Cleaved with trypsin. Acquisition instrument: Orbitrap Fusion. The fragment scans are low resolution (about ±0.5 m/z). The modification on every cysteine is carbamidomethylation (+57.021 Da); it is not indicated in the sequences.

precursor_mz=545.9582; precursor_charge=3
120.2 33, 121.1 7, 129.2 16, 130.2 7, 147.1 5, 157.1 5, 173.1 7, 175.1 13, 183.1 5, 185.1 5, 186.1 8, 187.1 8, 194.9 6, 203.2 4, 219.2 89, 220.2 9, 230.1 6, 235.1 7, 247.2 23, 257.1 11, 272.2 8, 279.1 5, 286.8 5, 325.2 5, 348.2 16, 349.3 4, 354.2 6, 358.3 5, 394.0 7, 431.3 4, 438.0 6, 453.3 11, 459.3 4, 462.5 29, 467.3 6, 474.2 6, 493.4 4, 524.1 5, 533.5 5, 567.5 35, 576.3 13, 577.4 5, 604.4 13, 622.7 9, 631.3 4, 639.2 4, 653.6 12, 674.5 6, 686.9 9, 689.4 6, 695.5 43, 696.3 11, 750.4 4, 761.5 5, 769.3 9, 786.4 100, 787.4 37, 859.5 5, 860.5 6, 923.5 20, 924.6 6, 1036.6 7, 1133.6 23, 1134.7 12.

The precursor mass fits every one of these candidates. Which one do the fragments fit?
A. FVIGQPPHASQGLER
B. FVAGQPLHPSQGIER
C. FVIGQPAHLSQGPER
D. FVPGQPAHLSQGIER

Best fit: B
Matched b and y ions per candidate: 6 for A, 13 for B, 9 for C and 5 for D.

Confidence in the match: 99%
Annotation: y7 at 786.4, a2 at 219.2, y13++ at 695.5, y7 13C at 787.4, y10++ at 567.5, Imm-F at 120.2, y8++ at 462.5, y10 at 1133.6, b2 at 247.2, y8 at 923.5, b7-H2O++ at 348.2, y1 at 175.1, y10 13C at 1134.7, y8-H2O++ at 453.3, y7++ at 394.0, y9 at 1036.6, y8 13C at 924.6, y6 at 689.4, y1-H2O at 157.1, y11++ at 631.3